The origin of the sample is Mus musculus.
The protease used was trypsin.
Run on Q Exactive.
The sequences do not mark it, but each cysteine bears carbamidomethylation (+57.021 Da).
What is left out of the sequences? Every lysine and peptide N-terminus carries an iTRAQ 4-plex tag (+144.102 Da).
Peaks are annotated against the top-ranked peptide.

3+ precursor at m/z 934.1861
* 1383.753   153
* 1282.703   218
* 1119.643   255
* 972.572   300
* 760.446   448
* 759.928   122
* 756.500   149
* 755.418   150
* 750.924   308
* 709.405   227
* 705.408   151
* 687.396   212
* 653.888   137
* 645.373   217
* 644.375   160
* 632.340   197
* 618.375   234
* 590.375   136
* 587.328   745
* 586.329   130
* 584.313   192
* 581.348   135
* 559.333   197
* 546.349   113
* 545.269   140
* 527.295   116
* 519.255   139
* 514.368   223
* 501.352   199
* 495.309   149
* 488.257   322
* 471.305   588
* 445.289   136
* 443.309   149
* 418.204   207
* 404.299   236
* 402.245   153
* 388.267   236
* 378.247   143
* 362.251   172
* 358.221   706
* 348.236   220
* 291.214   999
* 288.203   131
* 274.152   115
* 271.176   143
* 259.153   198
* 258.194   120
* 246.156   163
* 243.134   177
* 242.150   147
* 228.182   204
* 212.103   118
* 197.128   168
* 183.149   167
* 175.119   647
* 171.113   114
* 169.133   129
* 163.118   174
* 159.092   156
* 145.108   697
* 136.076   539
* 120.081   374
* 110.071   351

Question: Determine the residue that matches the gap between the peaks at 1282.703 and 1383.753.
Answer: Gap of 101.050 observed, consistent with residue mass 101.048 for threonine (T).

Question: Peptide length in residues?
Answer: The peptide has 19 residues.

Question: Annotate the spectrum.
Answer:
145.108 → tag ion
175.119 → y(1)
136.076 → Imm-Y
760.446 → b(4)
120.081 → Imm-F
750.924 → b(9)-H2O++
972.572 → y(8)
1119.643 → y(9)
709.405 → b(8)++
514.368 → y(4)
1282.703 → y(10)
645.373 → b(7)++
246.156 → a(1)
1383.753 → y(11)
756.500 → y(6)
271.176 → y(2)-NH3
581.348 → b(6)++
288.203 → y(2)
759.928 → b(9)++
274.152 → b(1)
546.349 → b(2)

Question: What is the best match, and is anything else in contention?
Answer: EKVDKEQQTYFSELEIIIR
Confidence: secure, 99%